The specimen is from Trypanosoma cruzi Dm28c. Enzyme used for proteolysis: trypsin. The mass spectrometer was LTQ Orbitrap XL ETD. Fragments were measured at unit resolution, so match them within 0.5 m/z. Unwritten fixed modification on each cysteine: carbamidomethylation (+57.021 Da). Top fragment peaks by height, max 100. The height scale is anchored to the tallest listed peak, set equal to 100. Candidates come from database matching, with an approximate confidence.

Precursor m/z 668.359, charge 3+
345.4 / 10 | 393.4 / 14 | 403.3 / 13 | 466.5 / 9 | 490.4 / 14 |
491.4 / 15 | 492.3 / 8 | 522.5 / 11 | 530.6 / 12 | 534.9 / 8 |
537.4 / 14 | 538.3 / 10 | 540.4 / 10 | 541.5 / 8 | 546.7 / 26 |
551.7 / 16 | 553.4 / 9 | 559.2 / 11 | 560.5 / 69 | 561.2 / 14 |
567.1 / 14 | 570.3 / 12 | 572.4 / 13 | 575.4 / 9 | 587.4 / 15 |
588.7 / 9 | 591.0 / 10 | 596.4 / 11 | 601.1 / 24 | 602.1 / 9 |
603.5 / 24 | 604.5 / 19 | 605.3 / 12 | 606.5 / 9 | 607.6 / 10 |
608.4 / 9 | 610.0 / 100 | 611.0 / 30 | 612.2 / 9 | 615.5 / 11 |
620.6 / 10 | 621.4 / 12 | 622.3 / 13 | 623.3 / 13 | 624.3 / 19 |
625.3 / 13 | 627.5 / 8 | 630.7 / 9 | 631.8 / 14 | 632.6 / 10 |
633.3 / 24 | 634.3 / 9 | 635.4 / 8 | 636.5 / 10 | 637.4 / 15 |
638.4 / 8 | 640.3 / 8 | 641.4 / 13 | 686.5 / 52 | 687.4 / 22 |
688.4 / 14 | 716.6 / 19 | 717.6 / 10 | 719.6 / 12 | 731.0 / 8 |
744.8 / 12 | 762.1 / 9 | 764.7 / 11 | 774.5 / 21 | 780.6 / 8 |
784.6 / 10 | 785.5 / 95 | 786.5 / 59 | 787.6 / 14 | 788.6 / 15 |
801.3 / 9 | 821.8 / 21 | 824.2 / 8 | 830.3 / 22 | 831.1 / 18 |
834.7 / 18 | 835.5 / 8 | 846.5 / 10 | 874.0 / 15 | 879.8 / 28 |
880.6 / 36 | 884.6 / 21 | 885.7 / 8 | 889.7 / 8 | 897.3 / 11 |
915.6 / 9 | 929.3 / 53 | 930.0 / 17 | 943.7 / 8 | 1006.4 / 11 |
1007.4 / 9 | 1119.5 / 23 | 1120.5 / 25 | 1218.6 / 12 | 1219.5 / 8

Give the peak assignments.
- y3 +VVK, 345.4
- y5 +NI, 572.4
- y6 +N, 686.5
- y7 +V, 785.5
- y8 +V, 884.6
- y15++, 834.7
- b5, 570.3
- b9, 1006.4
- b10 +L, 1119.5
- b10++, 560.5
- b11 +V, 1218.6
- b11++, 610.0
- b13++ +VN, 716.6
- b17++, 929.3
- y6 isotope, 687.4
- y7 isotope, 786.5
- y8 isotope, 885.7
- b9 isotope, 1007.4
- b11 isotope, 1219.5

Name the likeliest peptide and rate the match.
DGYFSHLGELVVNNIVVK
Estimated probability: 0.99

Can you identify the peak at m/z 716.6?
m/z: 716.6 | Ion: b13++ | Description: the first 13 residues (DGYFSHLGELVVN), charge 2+

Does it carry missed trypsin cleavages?
None.

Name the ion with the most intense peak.
m/z 610.0 is due to b11++, that is, the first 11 residues (DGYFSHLGELV), charge 2+.

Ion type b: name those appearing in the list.
b5, b9, b10, b11, b13 and b17.